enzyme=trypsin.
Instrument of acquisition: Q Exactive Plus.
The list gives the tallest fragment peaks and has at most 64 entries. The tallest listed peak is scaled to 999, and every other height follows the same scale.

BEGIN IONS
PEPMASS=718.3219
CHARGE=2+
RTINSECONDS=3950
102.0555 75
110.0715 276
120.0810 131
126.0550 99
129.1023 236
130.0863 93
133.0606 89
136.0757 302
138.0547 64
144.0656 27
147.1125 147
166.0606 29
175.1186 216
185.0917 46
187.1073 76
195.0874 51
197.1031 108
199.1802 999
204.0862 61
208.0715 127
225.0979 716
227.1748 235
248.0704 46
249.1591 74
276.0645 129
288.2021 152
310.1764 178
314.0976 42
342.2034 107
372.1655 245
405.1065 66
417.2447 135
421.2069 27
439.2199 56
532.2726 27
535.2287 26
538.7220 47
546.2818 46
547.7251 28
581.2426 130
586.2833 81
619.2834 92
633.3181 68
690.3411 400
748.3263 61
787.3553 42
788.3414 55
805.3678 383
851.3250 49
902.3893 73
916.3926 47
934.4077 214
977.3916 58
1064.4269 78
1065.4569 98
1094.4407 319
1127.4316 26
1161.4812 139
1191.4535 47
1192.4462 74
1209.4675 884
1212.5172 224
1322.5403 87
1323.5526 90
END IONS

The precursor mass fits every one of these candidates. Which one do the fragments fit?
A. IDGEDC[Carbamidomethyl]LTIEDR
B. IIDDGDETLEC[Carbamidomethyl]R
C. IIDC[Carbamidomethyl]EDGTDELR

The peptide is IIDC[Carbamidomethyl]EDGTDELR (C).

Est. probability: 99%
Annotated peaks: y1+ at 175.12, y2+ at 288.20, y3+ at 417.24, y4+ at 532.27, y5+ at 633.32, y6+ at 690.34, y7+ at 805.37, y8+ at 934.41, y9+ at 1094.44, y9++ at 547.73, y10+ at 1209.47, y11+ at 1322.54, b2+ at 227.17, b3+ at 342.20, y7-H2O+ at 787.36, y7-NH3+ at 788.34, y8-H2O+ at 916.39, y9-H2O++ at 538.72, y10-H2O+ at 1191.45, y10-NH3+ at 1192.45, a2+ at 199.18, internal-DC[Carbamidomethyl]-CO at 248.07, internal-DC[Carbamidomethyl] at 276.06, internal-DC[Carbamidomethyl]E at 405.11, immonium E at 102.06, y11+ isotope at 1323.55